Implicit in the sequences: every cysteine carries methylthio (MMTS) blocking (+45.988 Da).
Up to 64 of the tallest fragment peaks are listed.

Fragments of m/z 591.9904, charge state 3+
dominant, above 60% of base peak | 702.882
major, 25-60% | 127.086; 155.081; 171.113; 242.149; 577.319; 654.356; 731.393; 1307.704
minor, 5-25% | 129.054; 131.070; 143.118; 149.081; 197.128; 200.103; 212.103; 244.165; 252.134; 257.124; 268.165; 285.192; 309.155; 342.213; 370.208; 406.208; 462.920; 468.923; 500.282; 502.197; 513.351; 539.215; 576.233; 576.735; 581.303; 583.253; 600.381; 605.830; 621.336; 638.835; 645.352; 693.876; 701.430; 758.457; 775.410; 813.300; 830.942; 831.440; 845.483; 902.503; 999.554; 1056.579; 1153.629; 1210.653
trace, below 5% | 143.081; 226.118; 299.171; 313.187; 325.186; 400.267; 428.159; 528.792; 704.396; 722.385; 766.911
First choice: LGAAGPPGPGPGSGTSLRPK
Confidence: very strong, 99%
Molecular formula: C77H128N24O24
Monoisotopic mass: 1772.9533 Da
Mass error: -2.2 ppm
Explained intensity: 84%
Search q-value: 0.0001
From protein: Rho-GAP domain-containing protein (AXG93_4510s1030, A0A176WE20)
Location: 490-509
Taxon: Marchantia polymorpha
Neutral mass: 1772.949 Da
Order not shown by the fragments: P19-K20
Explained peaks: int(GP-CO) = 127.086 | int(AA) = 143.081 | a2 = 143.118 | int(GP) = 155.081 | b2 = 171.113 | int(GAA) = 200.103 | int(GPG) = 212.103 | int(AGP) = 226.118 | b3 = 242.149 | y2 = 244.165 | int(GPP) = 252.134 | int(GAAG) = 257.124 | a4 = 285.192 | int(GPPG) = 309.155 | b4 = 313.187 | y6-H2O²⁺ = 342.213 | b5 = 370.208 | y3 = 400.267 | int(PPGPG) = 406.208 | y10²⁺ = 500.282 | y4 = 513.351 | y11²⁺ = 528.792 | y12²⁺ = 577.319 | y5 = 600.381 | y13²⁺ = 605.830 | b8 = 621.336 | y14-H2O²⁺ = 645.352 | y14²⁺ = 654.356 | y15-H2O²⁺ = 693.876 | y6 = 701.430 | y15²⁺ = 702.882 | y16-H2O²⁺ = 722.385 | y16²⁺ = 731.393 | y7 = 758.457 | y17²⁺ = 766.911 | b10 = 775.410 | y19²⁺ = 830.942 | y19²⁺ isotope = 831.440 | y8 = 845.483 | y9 = 902.503 | y10 = 999.554 | y11 = 1056.579 | y12 = 1153.629 | y13 = 1210.653 | y14 = 1307.704

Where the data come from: Source species: Marchantia polymorpha. enzyme=trypsin. Fragmentation by HCD; spectra measured on Orbitrap Exploris 480.